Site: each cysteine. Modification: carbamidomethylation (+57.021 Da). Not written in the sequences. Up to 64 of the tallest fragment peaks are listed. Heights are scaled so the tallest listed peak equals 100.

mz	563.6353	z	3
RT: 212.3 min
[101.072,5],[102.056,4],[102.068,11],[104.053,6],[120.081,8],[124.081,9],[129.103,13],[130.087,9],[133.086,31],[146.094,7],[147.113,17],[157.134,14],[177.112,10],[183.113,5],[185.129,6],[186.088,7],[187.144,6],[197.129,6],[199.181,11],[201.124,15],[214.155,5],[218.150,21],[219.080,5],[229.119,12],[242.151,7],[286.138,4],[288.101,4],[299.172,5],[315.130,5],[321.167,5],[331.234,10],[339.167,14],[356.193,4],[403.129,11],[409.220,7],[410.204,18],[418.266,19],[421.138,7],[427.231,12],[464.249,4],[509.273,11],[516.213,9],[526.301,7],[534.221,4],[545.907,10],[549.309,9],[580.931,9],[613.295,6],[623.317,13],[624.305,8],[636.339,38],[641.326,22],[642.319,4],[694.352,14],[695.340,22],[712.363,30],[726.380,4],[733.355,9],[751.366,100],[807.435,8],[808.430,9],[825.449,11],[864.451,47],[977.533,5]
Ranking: {"QLNAVDALIDSMSLAK": 0.99}
Theoretical neutral mass: 1687.8815 Da
Mass error: +1.5 ppm
Share of listed intensity explained: 75%
Cleavages seen: 14 of 15
Source protein: X-ray repair cross-complementing protein 5 (XRCC5, P13010)
Position in protein: 450-465
Order not shown by the fragments: Q1-L2
Fragment matches:
ion	m/z
y7	751.37
y8	864.45
y6	636.34
b7	712.36
b7-17	695.34
b6	641.33
y2	218.15
y4	418.27
b4-17	410.20
y1	147.11
y2-17	201.12
b7-18	694.35
int. AL-28	157.13
b3-17	339.17
y1-18	129.10
b6-18	623.32
b4	427.23
int. ID	229.12
b5-17	509.27
b8	825.45
y3	331.23
y5	549.31
y1-17	130.09
y7-18	733.36
b8-18	807.44
b6-17	624.31
int. DSMS	421.14
int. NA	186.09
b5	526.30
b2	242.15
b4-18	409.22
int. AL	185.13
imm M	104.05
a2	214.16
y9	977.53
int. SM	219.08
int. LNA	299.17
a1	101.07
b3	356.19
int. AVD	286.14

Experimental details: Organism(s): Homo sapiens. Conditions of this sample: material: colorectal tissue, microdissected cells (FFPE); clinical group: adenoma. Fragmented using HCD.